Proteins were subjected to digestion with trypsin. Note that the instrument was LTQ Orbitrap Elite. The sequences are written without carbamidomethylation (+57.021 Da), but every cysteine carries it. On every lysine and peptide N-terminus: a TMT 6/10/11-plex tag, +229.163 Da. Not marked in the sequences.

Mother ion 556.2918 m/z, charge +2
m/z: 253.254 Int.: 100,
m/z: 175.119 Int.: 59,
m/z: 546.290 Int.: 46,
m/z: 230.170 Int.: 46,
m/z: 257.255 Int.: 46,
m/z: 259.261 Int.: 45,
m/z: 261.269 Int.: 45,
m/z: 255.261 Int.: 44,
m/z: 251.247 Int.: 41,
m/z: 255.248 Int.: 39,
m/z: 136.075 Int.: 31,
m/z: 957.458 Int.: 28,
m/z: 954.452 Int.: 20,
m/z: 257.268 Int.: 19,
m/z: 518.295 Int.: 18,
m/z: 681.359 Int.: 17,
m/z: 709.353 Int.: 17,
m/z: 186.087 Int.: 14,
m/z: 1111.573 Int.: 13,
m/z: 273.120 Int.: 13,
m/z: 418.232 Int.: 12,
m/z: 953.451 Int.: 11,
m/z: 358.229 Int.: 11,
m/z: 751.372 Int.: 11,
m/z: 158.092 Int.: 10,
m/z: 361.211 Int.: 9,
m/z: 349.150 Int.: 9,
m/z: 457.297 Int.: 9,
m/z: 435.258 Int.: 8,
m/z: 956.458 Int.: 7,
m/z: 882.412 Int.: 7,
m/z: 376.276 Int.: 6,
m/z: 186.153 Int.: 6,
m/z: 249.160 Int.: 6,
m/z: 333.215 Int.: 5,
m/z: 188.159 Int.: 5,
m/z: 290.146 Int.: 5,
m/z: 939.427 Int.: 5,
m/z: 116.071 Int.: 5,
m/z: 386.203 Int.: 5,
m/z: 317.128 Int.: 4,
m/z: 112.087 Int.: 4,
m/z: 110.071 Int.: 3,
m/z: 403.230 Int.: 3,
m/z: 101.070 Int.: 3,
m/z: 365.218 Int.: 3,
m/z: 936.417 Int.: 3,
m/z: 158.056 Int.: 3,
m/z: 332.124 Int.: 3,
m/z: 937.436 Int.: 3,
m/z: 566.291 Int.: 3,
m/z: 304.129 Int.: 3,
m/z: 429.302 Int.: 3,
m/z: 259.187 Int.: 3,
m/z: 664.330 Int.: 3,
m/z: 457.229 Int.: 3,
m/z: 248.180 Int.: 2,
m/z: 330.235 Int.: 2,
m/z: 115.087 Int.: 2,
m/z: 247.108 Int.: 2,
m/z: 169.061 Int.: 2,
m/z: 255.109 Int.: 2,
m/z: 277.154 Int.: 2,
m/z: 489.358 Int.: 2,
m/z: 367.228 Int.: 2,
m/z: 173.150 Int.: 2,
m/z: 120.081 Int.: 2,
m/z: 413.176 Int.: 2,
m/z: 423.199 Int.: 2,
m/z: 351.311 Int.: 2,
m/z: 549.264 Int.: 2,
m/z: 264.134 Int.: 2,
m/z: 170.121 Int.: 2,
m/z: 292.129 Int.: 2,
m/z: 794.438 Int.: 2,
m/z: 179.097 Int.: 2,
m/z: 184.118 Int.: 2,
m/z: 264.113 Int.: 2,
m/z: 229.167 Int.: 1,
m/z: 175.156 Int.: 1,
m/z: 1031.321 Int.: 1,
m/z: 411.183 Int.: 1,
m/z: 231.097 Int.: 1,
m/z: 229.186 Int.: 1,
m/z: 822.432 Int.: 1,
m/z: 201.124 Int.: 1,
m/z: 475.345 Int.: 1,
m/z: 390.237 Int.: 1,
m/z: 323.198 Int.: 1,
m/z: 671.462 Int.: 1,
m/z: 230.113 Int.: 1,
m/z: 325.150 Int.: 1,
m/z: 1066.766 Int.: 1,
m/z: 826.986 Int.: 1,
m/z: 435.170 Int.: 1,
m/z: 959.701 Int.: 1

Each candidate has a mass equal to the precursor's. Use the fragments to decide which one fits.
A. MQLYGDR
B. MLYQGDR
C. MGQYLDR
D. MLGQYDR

The answer is C, MGQYLDR. Count the b and y ions that match: 5 for A, 5 for B, 10 for C and 5 for D.

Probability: 99%
Annotated peaks: 175.12 [y1], 546.29 [b3], 230.17 [cleaved tag], 136.08 [Y immonium], 518.30 [a3], 681.36 [a4], 709.35 [b4], 1111.57 [p], 273.12 [y2-17], 418.23 [b2], 751.37 [y6], 158.09 [y1-17], 361.21 [b1], 349.15 [int. GQY], 333.22 [a1], 290.15 [y2], 386.20 [y3-17], 112.09 [R-17 immonium], 403.23 [y3], 101.07 [Q immonium], 566.29 [y4], 549.26 [y4-17], 794.44 [a5], 822.43 [b5], 390.24 [a2]